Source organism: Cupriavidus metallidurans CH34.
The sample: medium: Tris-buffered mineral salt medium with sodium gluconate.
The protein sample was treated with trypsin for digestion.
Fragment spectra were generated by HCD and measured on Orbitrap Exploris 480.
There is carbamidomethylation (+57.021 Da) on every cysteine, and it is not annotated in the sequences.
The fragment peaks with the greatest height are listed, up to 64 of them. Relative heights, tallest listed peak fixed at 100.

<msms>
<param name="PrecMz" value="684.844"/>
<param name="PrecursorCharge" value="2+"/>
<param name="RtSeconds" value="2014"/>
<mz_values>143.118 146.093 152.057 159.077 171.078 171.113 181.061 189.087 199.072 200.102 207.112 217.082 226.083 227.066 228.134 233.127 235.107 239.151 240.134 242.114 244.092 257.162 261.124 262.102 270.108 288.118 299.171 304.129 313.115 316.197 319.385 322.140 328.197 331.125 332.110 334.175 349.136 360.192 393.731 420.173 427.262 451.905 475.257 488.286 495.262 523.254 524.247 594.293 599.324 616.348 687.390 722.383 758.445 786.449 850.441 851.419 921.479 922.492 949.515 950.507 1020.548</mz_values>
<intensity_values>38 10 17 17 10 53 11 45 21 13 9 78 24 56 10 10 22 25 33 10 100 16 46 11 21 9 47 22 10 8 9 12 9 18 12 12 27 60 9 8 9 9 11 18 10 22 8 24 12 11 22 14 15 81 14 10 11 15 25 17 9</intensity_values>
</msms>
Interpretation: VAQKPYVYASEN
How sure: 99%
Close rivals: -
Calculated mass: 1367.6721 Da | Matched intensity: 51% | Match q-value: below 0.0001 | Source protein: DUF3460 domain-containing protein (Rmet_6558, D3DXZ4) | Location: 52-63 | Neutral mass: 1367.673 Da | Residues whose order the peaks leave open: V1-A2, P5-Y6, E11-N12
Fragment ions:
y2: 262.102
y3: 349.136
y4: 420.173
b2: 171.113
b3: 299.171
b4: 427.262
b6: 687.390
b7: 786.449
b7++: 393.731
b8: 949.515
b8++: 475.257
b9: 1020.548
y2-H2O: 244.092
y3-H2O: 331.125
y3-NH3: 332.110
a2: 143.118
int. ASE-H2O: 270.108
int. ASE: 288.118
int. YAS-H2O: 304.129
int. YAS: 322.140
int. AQK: 328.197
int. VYA: 334.175
int. PYV: 360.192
int. KPYV: 488.286
int. PYVY: 523.254
int. PYVYA: 594.293